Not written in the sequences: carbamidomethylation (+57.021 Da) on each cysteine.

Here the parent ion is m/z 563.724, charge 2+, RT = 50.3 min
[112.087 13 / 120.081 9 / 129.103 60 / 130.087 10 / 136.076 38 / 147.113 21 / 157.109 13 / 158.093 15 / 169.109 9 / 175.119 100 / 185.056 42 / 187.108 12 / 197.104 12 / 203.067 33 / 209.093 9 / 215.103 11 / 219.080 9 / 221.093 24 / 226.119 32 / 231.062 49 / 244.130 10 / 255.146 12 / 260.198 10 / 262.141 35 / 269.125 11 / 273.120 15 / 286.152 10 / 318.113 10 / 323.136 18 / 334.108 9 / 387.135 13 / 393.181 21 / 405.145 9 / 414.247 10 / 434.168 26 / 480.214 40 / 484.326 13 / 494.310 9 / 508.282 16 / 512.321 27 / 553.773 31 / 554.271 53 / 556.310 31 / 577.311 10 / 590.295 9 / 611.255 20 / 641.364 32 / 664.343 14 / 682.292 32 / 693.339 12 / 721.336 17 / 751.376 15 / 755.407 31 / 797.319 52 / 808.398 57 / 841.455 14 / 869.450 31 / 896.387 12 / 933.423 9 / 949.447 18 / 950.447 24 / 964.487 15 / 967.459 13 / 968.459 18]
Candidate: DDVDAMSMDK [99%]
Formula: C43H71N11O20S2; Calculated mass: 1125.4318 Da; Share of listed intensity explained: 30%; Protein: glutamate formimidoyltransferase (ftcD, D5RBK0); Precursor neutral mass: 1125.433 Da; Order not shown by the fragments: none
Peak identities:
y1-H2O 129.103
y1-NH3 130.087
y1 147.113
a2 203.067
b2 231.062
y2-H2O 244.130
y2 262.141
int(DAM) 318.113
int(SMD) 334.108
y3 393.181
int(DAMS) 405.145
y4 480.214
y5 611.255
y6 682.292
y7 797.319
y8 896.387
Looks chimeric with: YGVGSSYAAPR (2+), giving y1 175.119, b2 221.093, y4 414.247, y5 577.311, y6 664.343, y7 751.376, y8 808.398, y10 964.487

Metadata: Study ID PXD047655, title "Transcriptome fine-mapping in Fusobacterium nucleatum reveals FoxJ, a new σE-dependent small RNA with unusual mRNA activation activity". The specimen is from Fusobacterium nucleatum subsp. nucleatum ATCC 23726. Recorded for this sample: strain: ATCC 23726; material: cells; genome: NZ_CP028109.1. Peptides were produced with trypsin as the protease. Acquired on Orbitrap Fusion with HCD.